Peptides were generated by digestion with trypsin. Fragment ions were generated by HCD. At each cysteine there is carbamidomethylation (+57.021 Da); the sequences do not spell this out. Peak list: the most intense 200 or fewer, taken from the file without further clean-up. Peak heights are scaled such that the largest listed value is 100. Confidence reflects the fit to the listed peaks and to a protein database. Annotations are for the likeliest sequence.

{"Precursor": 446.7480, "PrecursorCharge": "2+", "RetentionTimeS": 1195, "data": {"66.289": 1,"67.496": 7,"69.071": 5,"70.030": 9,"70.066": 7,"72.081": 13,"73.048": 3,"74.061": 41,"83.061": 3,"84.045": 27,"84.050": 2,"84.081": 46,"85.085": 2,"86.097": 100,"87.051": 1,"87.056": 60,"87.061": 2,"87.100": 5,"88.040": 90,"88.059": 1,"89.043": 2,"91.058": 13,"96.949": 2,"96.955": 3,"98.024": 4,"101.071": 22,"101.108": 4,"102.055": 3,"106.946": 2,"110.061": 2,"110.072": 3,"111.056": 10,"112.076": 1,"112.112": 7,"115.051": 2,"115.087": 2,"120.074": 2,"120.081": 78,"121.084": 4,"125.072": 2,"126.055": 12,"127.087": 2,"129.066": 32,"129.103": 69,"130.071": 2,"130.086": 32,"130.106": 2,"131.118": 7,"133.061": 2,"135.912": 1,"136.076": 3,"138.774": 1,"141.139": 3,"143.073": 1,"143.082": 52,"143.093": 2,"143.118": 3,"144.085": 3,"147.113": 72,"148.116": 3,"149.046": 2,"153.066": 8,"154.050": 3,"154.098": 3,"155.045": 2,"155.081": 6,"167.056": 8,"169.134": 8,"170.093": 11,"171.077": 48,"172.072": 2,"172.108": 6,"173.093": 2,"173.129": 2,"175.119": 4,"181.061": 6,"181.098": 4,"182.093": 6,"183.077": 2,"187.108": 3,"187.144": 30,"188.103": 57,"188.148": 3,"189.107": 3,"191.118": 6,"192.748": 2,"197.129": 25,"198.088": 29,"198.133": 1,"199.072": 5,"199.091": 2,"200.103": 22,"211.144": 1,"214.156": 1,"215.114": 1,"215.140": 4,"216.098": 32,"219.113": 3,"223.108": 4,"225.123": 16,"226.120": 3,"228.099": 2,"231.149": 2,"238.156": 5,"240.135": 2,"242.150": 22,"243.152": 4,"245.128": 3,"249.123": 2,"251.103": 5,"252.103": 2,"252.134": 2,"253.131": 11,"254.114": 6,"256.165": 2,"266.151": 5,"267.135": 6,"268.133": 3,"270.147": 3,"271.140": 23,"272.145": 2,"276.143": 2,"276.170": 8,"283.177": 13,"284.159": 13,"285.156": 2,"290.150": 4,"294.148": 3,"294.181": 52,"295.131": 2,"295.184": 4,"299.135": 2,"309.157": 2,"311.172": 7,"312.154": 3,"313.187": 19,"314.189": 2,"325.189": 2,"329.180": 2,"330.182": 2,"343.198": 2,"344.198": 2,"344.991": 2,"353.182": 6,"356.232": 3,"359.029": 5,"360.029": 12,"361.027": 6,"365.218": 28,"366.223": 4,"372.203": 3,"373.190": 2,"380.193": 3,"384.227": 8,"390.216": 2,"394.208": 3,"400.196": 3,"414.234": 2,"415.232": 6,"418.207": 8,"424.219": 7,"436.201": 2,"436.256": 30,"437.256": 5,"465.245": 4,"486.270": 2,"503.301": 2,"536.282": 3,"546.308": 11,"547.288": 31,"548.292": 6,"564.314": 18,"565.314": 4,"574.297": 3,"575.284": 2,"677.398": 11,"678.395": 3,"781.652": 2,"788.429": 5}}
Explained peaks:
147.113	y1 +K
294.181	y2 +F
365.218	y3 +A
436.256	y4 +A
564.314	y5 +Q
677.398	y6 +I
216.098	b2 +NT
329.180	b3 +I
129.103	y1-H2O
130.086	y1-NH3
276.170	y2-H2O
547.288	y5-NH3
198.088	b2-H2O
199.072	b2-NH3
311.172	b3-H2O
312.154	b3-NH3
87.056	a1
188.103	a2
271.140	internal-QAA
290.150	internal-AAF
313.187	internal-IQA
325.189	internal-TIQ-H2O
343.198	internal-TIQ
384.227	internal-IQAA
414.234	internal-TIQA
418.207	internal-QAAF
74.061	T immonium
84.045	Q-NH3 immonium
84.081	K-NH3 immonium
86.097	L/I immonium
101.071	Q immonium
101.108	K immonium
120.081	F immonium
85.085	K-NH3 immonium isotope
121.084	F immonium isotope
130.106	y1-H2O isotope
148.116	y1 isotope
189.107	a2 isotope
199.091	b2-H2O isotope
272.145	internal-QAA isotope
295.184	y2 isotope
314.189	internal-IQA isotope
366.223	y3 isotope
437.256	y4 isotope
548.292	y5-NH3 isotope
565.314	y5 isotope
678.395	y6 isotope
Possible identities:
- NTIQAAFK, probability 99%
Modifications: none
Molecular formula: C40H65N11O12
Theoretical neutral mass: 891.4814 Da
Cleavages seen: 6 of 7
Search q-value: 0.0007
Residues the ladder does not order: N1-T2